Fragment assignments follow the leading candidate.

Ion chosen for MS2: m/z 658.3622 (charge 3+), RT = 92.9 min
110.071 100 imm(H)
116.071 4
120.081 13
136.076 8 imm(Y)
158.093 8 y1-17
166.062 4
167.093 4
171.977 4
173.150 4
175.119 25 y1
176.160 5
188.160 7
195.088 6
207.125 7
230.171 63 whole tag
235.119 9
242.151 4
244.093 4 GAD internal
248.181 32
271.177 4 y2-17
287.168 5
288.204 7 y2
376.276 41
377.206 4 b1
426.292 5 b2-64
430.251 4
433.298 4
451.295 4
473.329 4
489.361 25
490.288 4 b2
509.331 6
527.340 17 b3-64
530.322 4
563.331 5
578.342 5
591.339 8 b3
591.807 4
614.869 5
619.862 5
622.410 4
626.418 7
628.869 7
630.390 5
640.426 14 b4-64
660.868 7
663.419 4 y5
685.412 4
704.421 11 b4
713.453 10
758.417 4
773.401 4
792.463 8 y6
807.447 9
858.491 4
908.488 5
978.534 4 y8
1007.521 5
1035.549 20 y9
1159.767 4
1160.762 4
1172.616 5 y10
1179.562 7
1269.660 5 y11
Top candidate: [TMT6plex]-M[Oxidation]LTLPHGADEVYILR
Reliability: 0.99
PTMs: a TMT 6/10/11-plex tag on the N-terminus and oxidation on M1; Mass error: -0.4 ppm; Explained intensity: 51%; From protein: Zinc finger protein 644 (ZNF644, Q9H582); Residues: 1248-1262; Taxon: Homo sapiens; Residues whose order the peaks leave open: A8-D9, V11-I13

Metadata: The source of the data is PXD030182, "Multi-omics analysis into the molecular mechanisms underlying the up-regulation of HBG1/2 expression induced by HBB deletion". Sample origin: Homo sapiens. Experimental condition: strain: HUDEP2; material: cells; mixed conditions: wild type and HBB knockout. The peptides come from proteins digested with trypsin. Note that the data were acquired on LTQ Orbitrap with HCD fragmentation.